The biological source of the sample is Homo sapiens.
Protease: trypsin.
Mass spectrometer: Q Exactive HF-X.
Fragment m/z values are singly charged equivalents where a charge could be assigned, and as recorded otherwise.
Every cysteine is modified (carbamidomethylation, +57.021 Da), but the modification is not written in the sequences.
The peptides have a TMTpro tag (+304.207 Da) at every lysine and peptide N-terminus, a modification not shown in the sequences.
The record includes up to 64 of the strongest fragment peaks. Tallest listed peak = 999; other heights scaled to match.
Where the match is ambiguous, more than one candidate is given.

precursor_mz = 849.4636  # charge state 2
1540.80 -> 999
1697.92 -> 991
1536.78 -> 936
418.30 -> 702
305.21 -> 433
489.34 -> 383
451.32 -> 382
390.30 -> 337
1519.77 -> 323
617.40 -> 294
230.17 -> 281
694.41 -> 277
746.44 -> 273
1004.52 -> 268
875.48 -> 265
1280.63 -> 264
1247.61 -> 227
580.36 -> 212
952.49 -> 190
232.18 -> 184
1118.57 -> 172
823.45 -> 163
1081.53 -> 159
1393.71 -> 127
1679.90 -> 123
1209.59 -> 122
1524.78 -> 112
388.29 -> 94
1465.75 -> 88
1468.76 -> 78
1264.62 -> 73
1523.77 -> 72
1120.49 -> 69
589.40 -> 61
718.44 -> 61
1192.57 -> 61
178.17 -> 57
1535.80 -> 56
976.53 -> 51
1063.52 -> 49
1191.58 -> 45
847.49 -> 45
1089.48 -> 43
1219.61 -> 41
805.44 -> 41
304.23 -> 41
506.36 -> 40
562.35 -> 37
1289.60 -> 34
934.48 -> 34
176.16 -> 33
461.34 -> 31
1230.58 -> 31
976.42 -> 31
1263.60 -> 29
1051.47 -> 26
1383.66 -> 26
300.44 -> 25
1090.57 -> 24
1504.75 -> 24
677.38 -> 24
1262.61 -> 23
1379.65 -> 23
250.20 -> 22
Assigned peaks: 451.32 (y1 +K); 580.36 (y2 +E); 694.41 (y3 +N); 823.45 (y4 +E); 952.49 (y5 +E); 1081.53 (y6 +E); 1209.59 (y7 +Q); 1280.63 (y8 +A); 418.30 (b1 +L); 489.34 (b2 +A); 617.40 (b3 +Q); 746.44 (b4 +E); 875.48 (b5 +E); 1004.52 (b6 +E); 1118.57 (b7 +N); 1247.61 (b8 +E); 562.35 (y2-H2O); 677.38 (y3-NH3); 805.44 (y4-H2O); 934.48 (y5-H2O); 1063.52 (y6-H2O); 1191.58 (y7-H2O); 1192.57 (y7-NH3); 1262.61 (y8-H2O); 1263.60 (y8-NH3); 1230.58 (b8-NH3); 390.30 (a1); 461.34 (a2); 589.40 (a3); 718.44 (a4); 847.49 (a5); 976.53 (a6); 1090.57 (a7); 1219.61 (a8); 1697.92 (p); 305.21 (intact tag)
Best candidate: LAQEEENEK - 0.99
Modifications: only the fixed ones
Elemental formula: C60[13C]14H122N14[15N]4O26
Mass error: -0.1 ppm
Intensity explained: 63%
Bond coverage: 8 of 8
Protein's organism: Homo sapiens